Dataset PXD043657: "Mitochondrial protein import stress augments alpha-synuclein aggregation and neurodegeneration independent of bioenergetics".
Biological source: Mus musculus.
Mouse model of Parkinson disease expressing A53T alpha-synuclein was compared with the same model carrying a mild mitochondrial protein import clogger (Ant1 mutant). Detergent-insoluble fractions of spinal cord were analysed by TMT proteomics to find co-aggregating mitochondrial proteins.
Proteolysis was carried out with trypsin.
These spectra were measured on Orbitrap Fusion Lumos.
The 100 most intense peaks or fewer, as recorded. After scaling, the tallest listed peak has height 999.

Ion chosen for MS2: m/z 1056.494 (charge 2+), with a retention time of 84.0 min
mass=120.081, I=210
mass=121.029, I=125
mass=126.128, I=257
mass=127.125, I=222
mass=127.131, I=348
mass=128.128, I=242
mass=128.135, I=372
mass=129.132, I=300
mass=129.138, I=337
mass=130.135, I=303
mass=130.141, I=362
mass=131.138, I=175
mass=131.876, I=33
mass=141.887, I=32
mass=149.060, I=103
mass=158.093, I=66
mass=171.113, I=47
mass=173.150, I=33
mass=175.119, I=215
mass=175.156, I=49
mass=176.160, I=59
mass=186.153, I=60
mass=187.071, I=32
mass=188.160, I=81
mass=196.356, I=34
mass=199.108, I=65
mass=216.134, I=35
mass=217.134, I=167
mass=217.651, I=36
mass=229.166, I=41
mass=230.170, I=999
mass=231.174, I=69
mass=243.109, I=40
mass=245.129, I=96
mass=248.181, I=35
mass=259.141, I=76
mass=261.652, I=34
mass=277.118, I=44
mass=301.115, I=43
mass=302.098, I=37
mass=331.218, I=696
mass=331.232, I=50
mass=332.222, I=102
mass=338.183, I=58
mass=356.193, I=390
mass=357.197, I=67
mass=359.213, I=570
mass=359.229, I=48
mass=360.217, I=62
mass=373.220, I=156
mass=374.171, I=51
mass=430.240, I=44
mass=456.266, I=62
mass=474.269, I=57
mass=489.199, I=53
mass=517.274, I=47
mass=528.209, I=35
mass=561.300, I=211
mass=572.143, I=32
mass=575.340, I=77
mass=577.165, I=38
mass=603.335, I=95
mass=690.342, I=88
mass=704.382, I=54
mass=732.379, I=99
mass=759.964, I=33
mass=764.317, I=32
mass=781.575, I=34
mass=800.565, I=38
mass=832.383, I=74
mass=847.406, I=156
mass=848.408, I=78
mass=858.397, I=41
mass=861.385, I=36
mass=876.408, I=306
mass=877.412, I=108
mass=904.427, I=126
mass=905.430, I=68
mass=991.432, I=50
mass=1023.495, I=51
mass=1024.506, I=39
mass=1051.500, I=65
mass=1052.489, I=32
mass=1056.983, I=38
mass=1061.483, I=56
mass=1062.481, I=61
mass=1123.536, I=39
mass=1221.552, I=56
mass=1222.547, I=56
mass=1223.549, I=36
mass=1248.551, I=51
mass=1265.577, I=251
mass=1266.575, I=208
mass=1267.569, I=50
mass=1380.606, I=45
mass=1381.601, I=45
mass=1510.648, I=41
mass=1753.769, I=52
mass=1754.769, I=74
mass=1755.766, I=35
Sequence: (tmt)-EPFEDGFANGEESTPTR
Posterior probability: 99%
Modified residues: a TMT 6/10/11-plex tag on the N-terminus
Elemental formula: C88[13C]4H135N22[15N]O34
Calculated monoisotopic mass: 2110.9646 Da
Backbone bonds with an ion: 13 of 16
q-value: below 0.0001
From protein: Solute carrier family 12 member 2 (Slc12a2, P55012)
Precursor neutral mass: 2110.973 Da
Stretches of unproven order: A8-N9, G10-E11, P15-T16
Peaks accounted for: 230.17: intact tag; 331.22: a1; 359.21: b1; 356.19: y3-NH3; 128.14: tag reporter; 130.14: tag reporter; 127.13: tag reporter; 129.14: tag reporter; 876.41: y8; 130.14: tag reporter; 129.13: tag reporter; 126.13: tag reporter; 1265.58: y12; 128.13: tag reporter; 127.13: tag reporter; 175.12: y1; 561.30: y5; 120.08: imm. F; 1266.58: y12 iso1; 131.14: tag reporter; 217.13: int. PF-CO; 373.22: y3; 847.41: b5; 904.43: b6; 877.41: y8 iso1; 332.22: a1 iso1; 732.38: b4; 245.13: int. PF; 603.34: b3; 690.34: y6; 848.41: b5 iso1; 575.34: a3; 259.14: y2-NH3; 1754.77: y16 iso1; 231.17: intact tag iso1; 905.43: b6 iso1; 357.20: y3-NH3 iso1; 158.09: y1-NH3; 199.11: int. TP; 1051.50: b7; 360.22: b1 iso1; 456.27: b2; 1062.48: y10 iso1; 474.27: y4; 1061.48: y10; 704.38: a4; 489.20: int. PFED; 1753.77: y16; 1248.55: y12-NH3; 374.17: int. PFE; 1023.50: a7; 1267.57: y12 iso2; 171.11: int. TP-CO; 1380.61: y13; 1381.60: y13 iso1; 277.12: int. FE; 301.12: int. NGE; 858.40: y8-H2O; 243.11: int. ANG; 1024.51: a7 iso1; 302.10: int. EDG; 1755.77: y16 iso2; 187.07: int. GE